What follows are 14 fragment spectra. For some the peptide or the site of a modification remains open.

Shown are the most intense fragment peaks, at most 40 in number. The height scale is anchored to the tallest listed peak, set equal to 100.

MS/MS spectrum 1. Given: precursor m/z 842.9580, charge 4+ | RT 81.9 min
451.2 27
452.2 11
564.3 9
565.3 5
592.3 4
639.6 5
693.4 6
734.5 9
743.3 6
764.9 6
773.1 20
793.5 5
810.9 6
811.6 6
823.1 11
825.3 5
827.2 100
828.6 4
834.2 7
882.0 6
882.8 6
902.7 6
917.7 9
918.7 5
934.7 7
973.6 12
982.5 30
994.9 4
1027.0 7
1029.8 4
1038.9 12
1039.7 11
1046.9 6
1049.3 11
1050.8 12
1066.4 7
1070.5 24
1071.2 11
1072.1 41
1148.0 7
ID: [+304.2071]-EQQIVIQSSGGLSK[+304.2071]DDIENM[+15.9949]VK[+304.2071] with a sodium ion in place of a proton (+21.982 Da) (unlocalised) - about even
Peak annotations: 451.2: y1, 1070.5: y14^2, 823.1: y17^3, 902.7: b5, 773.1: b12^2, 793.5: y4-18

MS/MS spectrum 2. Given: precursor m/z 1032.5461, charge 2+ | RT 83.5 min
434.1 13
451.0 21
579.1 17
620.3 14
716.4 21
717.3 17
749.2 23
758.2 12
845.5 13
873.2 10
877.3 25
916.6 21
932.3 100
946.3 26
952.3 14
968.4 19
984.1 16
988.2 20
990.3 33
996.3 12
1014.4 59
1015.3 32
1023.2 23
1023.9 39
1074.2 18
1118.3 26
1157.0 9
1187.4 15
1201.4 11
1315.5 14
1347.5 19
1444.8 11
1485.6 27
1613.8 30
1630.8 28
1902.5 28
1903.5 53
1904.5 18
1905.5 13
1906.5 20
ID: [+304.2071]-EGEEQLQTQHQ[+0.9840]K[+304.2071] - about even or [+304.2071]-EGEEQLQTQ[+0.9840]HQK[+304.2071] - less likely
Localization is not certain.
Peak annotations (top candidate): 451.0: y1, 845.5: y4, 946.3: y5, 1074.2: y6, 1187.4: y7, 1315.5: y8, 1444.8: y9, 1630.8: y11, 434.1: b1, 620.3: b3, 749.2: b4, 877.3: b5, 990.3: b6, 1118.3: b7, 1347.5: b9, 1613.8: b11, 1201.4: b8-18, 1023.2: precursor-18^2

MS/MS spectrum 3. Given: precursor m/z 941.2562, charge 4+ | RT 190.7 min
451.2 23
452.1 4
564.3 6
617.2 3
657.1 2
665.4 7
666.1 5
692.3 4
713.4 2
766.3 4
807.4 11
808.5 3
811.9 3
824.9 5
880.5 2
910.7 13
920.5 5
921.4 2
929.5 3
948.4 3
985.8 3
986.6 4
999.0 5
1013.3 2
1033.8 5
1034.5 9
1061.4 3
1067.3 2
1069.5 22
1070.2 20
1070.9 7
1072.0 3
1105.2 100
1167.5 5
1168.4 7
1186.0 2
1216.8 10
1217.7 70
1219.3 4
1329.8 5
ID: [+304.2071]-M[+15.9949]GYAEEAPYDAIHVGAAAPVVPQALIDQLK[+304.2071] - highly likely
Cleavages seen: 9 of 29 | Order not shown by the fragments: M1-A17, P19-V20, P22-L25
Peak annotations: 451.2: y1, 564.3: y2, 692.3: y3, 807.4: y4, 920.5: y5, 665.4: y9^2, 1034.5: b17^2, 1069.5: b18^2, 1167.5: b20^2, 1216.8: b21^2, 808.5: y4 13C, 921.4: y5 13C

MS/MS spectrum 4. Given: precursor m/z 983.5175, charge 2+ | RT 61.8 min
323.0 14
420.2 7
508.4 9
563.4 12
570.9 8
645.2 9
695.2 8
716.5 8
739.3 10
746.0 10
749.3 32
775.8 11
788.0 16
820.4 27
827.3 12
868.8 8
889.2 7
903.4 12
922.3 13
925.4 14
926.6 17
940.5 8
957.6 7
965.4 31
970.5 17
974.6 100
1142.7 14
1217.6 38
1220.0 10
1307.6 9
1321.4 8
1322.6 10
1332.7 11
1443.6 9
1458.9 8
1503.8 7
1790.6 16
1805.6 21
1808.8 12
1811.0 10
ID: [+304.2071]-ASNGDAW[+15.9949]VEAHGK[+304.2071] - more likely than not
Peak annotations: 508.4: y2, 645.2: y3, 716.5: y4, 1217.6: y8, 1332.7: y9, 695.2: y10^2, 1503.8: y11, 749.3: b5, 820.4: b6, 1321.4: b10, 1458.9: b11, 827.3: y5-18, 926.6: y6-18, 974.6: precursor-18^2

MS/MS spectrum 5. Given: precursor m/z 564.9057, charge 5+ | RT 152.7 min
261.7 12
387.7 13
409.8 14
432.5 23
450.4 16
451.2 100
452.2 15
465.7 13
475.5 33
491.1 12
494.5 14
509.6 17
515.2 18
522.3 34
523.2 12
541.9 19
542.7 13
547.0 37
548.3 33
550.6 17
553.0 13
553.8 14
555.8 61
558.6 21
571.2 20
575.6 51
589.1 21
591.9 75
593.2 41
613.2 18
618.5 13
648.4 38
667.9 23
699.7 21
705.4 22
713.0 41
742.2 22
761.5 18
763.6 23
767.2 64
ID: [+304.2071]-LGEHNIDVLEGNEQFIN[+0.9840]AAK[+304.2071] - less likely or [+304.2071]-LGEHNIDVLEGN[+0.9840]EQFINAAK[+304.2071] - less likely or [+304.2071]-LGEHNIDVLEGNEQ[+0.9840]FINAAK[+304.2071] - less likely
Localization is not certain.
Peak annotations (top candidate): 451.2: y1, 522.3: y2, 261.7: y2^2, 593.2: y3, 763.6: y11^2, 591.9: b8^2, 648.4: b9^2, 713.0: b10^2, 452.2: y1 13C, 523.2: y2 13C

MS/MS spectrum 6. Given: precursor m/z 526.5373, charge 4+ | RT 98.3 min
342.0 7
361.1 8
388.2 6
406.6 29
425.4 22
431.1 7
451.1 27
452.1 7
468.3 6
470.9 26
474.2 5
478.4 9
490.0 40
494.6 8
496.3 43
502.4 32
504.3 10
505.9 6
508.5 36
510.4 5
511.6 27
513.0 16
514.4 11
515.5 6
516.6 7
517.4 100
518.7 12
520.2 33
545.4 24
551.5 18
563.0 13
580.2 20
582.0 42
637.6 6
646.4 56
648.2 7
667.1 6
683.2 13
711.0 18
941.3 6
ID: [+304.2071]-SQYEQ[+0.9840]LAEQNRK[+304.2071] - highly likely or [+304.2071]-SQYEQLAEQ[+0.9840]NRK[+304.2071] - less likely
Localization is not certain.
Cleavages seen: 7 of 11 | Order not shown by the fragments: S1-Q2, L6-A7, E8-Q9, N10-R11
Peak annotations (top candidate): 451.1: y1, 361.1: y3^2, 490.0: y5^2, 582.0: y7^2, 388.2: y7^3, 646.4: y8^2, 711.0: y9^2, 520.2: b2, 683.2: b3, 406.6: b4^2, 941.3: b5, 563.0: b7^2, 425.4: y4^2 or y8-18^3, 452.1: y1 13C

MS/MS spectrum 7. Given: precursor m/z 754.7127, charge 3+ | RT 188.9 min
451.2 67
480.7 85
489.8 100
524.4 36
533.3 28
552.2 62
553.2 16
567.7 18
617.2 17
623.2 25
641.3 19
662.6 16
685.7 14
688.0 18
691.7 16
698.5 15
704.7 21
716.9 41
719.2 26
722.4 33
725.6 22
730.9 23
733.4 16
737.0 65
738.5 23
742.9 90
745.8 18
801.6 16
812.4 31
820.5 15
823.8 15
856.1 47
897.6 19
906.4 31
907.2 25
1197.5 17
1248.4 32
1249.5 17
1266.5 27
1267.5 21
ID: [+304.2071]-GFGFVC[+47.9847]FSSPEEATK[+304.2071] - about even
Peak annotations: 451.2: y1, 552.2: y2, 623.2: y3, 489.8: y6^2, 533.3: y7^2, 725.6: y10^2, 812.4: b5, 1197.5: b8, 691.7: b10^2, 820.5: b12^2, 856.1: b13^2, 906.4: b14^2, 567.7: y8-18^2, 641.3: y9-18^2, 1266.5: b9-18, 553.2: y2 13C, 1267.5: b9-18 13C

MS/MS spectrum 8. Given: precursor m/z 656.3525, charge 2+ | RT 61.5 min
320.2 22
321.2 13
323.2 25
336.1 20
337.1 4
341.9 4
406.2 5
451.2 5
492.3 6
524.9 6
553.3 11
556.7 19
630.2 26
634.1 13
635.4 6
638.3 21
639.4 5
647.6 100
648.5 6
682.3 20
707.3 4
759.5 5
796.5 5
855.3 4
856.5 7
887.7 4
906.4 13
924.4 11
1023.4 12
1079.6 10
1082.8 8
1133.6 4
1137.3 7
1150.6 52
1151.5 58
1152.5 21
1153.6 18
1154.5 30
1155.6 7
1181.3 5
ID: [+304.2071]-TFENQVNR - almost certain
Cleavages seen: 6 of 7 | Order not shown by the fragments: N7-R8
Peak annotations: 630.2: y5, 906.4: y7, 406.2: b1, 553.3: b2, 682.3: b3, 796.5: b4, 924.4: b5, 1023.4: b6, 647.6: precursor-18^2

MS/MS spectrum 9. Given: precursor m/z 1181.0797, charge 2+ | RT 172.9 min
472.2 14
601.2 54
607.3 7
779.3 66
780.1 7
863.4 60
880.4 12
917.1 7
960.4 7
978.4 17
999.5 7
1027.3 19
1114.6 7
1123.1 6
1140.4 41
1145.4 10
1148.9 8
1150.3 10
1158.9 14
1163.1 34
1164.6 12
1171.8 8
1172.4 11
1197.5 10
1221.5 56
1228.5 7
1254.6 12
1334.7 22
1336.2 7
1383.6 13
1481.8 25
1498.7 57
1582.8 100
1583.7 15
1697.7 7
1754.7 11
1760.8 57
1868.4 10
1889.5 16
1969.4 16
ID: [+304.2071]-STNGDTFLGGEDFDQ[+0.9840]ALLR - almost certain
Cleavages seen: 12 of 18 | Order not shown by the fragments: S1-N3, F13-D14, A16-R19
Peak annotations: 472.2: y4, 601.2: y5, 863.4: y7, 978.4: y8, 1164.6: y10, 1221.5: y11, 1334.7: y12, 1481.8: y13, 1582.8: y14, 1697.7: y15, 1754.7: y16, 607.3: b3, 779.3: b5, 880.4: b6, 1027.3: b7, 1140.4: b8, 1197.5: b9, 1254.6: b10, 1383.6: b11, 1498.7: b12, 1760.8: b14, 1889.5: b15, 960.4: y8-18, 999.5: a7, 780.1: b5 13C, 1583.7: y14 13C

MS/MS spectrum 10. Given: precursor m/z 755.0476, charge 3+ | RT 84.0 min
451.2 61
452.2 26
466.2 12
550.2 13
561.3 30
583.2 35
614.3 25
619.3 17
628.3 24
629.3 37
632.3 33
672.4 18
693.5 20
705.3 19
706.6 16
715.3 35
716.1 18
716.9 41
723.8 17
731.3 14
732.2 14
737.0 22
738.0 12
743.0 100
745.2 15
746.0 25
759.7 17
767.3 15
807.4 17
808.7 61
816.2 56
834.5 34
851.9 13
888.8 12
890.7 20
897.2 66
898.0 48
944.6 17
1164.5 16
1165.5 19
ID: [+304.2071]-VW[+15.9949]LDPNETNEIANANSR - less likely
Peak annotations: 561.3: y5, 632.3: y6, 745.2: y7, 715.3: y13^2, 834.5: b4, 816.2: b11^2, 851.9: b12^2, 944.6: b14^2, 614.3: y6-18, 706.6: y13-18^2, 629.3: b8-18^2, 807.4: b11-18^2

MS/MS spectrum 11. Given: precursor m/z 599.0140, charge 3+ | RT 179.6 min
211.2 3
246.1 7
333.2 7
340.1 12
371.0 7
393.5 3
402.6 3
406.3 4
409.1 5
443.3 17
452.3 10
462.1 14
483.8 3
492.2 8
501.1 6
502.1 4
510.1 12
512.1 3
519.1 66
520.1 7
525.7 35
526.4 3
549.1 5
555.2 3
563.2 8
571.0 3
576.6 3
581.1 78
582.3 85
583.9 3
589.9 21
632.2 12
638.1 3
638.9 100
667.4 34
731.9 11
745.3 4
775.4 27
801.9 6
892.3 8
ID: [+304.2071]-TPSLTVFLLGQ[+0.9840]SAR - almost certain
Cleavages seen: 8 of 13 | Order not shown by the fragments: P2-V6, A13-R14
Peak annotations: 246.1: y2, 333.2: y3, 462.1: y4, 519.1: y5, 632.2: y6, 745.3: y7, 892.3: y8, 406.3: b1, 452.3: b6^2, 525.7: b7^2, 582.3: b8^2, 638.9: b9^2, 667.4: b10^2, 731.9: b11^2, 775.4: b12^2, 501.1: y5-18, 801.9: b13-18^2, 520.1: y5 13C

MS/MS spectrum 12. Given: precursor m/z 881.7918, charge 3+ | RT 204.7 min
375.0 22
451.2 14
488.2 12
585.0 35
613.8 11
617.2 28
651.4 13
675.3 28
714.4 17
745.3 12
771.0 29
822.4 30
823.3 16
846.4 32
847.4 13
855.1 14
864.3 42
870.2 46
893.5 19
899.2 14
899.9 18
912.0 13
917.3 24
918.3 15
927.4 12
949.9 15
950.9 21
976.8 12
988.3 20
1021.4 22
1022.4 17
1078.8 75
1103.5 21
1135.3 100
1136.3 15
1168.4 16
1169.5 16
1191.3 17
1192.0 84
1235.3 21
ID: [+304.2071]-EVAAFAQFGSDLDAATQQ[+0.9840]LLSR - more likely than not or [+304.2071]-EVAAFAQFGSDLDAATQ[+0.9840]QLLSR - less likely
Localization is not certain.
Peak annotations (top candidate): 375.0: y3, 488.2: y4, 617.2: y5, 745.3: y6, 846.4: y7, 917.3: y8, 988.3: y9, 1103.5: y10, 675.3: b4, 822.4: b5, 893.5: b6, 1021.4: b7, 1168.4: b8, 585.0: b8^2, 714.4: b11^2, 771.0: b12^2, 864.3: b14^2, 899.9: b15^2, 949.9: b16^2, 1078.8: b18^2, 1135.3: b19^2, 1192.0: b20^2, 1235.3: b21^2, 823.3: b5 13C, 847.4: y7 13C, 918.3: y8 13C, 1022.4: b7 13C

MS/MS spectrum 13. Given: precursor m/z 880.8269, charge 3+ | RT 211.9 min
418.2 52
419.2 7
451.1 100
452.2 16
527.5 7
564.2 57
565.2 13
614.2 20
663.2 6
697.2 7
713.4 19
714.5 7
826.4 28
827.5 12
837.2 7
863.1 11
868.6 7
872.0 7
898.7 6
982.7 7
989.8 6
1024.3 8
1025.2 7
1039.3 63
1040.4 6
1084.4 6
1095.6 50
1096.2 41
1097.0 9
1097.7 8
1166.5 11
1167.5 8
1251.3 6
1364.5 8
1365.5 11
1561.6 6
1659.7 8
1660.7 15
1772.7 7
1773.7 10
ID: [+304.2071]-LPVVIGGLLDVDC[+47.9847]SEDVIK[+304.2071] - less likely
Peak annotations: 451.1: y1, 564.2: y2, 663.2: y3, 418.2: b1, 614.2: b3, 713.4: b4, 826.4: b5, 1166.5: b9, 1039.3: b17^2, 1095.6: b18^2, 419.2: b1 13C, 452.2: y1 13C, 565.2: y2 13C, 714.5: b4 13C, 827.5: b5 13C, 1167.5: b9 13C

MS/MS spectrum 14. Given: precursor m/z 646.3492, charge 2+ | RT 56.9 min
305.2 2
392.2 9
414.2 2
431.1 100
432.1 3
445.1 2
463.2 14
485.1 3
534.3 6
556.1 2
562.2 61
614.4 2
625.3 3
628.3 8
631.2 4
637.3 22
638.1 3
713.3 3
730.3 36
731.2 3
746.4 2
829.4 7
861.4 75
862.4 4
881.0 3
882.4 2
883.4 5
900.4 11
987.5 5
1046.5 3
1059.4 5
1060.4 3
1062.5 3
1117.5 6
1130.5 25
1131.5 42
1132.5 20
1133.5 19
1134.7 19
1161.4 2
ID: [+304.2071]-SAVPSDGQAR - almost certain
Cleavages seen: 7 of 9 | Order not shown by the fragments: P4-S5, G7-Q8
Peak annotations: 431.1: y4, 730.3: y7, 829.4: y8, 392.2: b1, 463.2: b2, 562.2: b3, 746.4: b5, 861.4: b6, 1046.5: b8, 1117.5: b9, 414.2: y4-17, 713.3: y7-17, 882.4: y9-18, 883.4: y9-17, 445.1: b2-18, 534.3: a3, 900.4: y9 or b7-18, 637.3: precursor-18^2, 432.1: y4 13C, 731.2: y7 13C, 862.4: b6 13C

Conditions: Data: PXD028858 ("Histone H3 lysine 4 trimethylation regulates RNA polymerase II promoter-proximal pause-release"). Organism of origin: Mus musculus. Experimental condition: strain: E14 embryonic stem cells, DPY30-mAID; material: cells; extract: immunoprecipitate; mixed conditions: vehicle (DMSO) 0 h and auxin 8 h; anti-RNA polymerase II and IgG control pull-downs. The digest was prepared with trypsin. Which instrument and fragmentation? Orbitrap Fusion Lumos and CID. Fragments were measured at unit resolution, so match them within 0.5 m/z.